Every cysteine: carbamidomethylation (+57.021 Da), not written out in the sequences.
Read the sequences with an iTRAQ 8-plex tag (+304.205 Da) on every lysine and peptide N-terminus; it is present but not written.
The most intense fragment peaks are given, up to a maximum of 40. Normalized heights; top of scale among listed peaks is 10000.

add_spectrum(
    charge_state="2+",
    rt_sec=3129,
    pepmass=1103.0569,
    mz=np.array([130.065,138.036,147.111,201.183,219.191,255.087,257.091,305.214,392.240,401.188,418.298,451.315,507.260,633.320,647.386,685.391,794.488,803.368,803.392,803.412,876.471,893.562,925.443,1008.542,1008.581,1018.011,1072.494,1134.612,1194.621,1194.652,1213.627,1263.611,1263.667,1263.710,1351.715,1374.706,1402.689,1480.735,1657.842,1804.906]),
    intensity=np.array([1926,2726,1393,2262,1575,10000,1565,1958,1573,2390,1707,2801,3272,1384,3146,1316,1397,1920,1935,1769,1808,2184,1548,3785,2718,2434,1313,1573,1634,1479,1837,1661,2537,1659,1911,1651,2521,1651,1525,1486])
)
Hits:
1. SDFAEAFQEATEISSLR (0.90)
Modified residues: only the fixed ones; Molecular formula: C89[13C]7H149N24[15N]O34; Theoretical neutral mass: 2204.0904 Da; Matched intensity: 12%; Cleavages seen: 4 of 16; Residues the ladder does not order: D2-A4, E5-A6, F7-E9, A10-R17
Matched peaks:
  305.21 cleaved tag
  392.24 b1
  876.47 y8
  925.44 b6
  1263.61 y11-NH3
  1480.74 y13

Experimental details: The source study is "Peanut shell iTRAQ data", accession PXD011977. Taxon: Arachis hypogaea. iTRAQ-labelled peptides pooled, fractionated by high-pH (pH 9.8) reversed-phase HPLC on a Prominence system, fractions analysed on a TripleTOF 5600. Experimental condition: run type: fraction series; material: shell; extract: high-pH reversed-phase peptide fraction; itraq channels: mixed treatment conditions. Proteolysis: trypsin. Tandem mass spectra were obtained on TripleTOF 5600.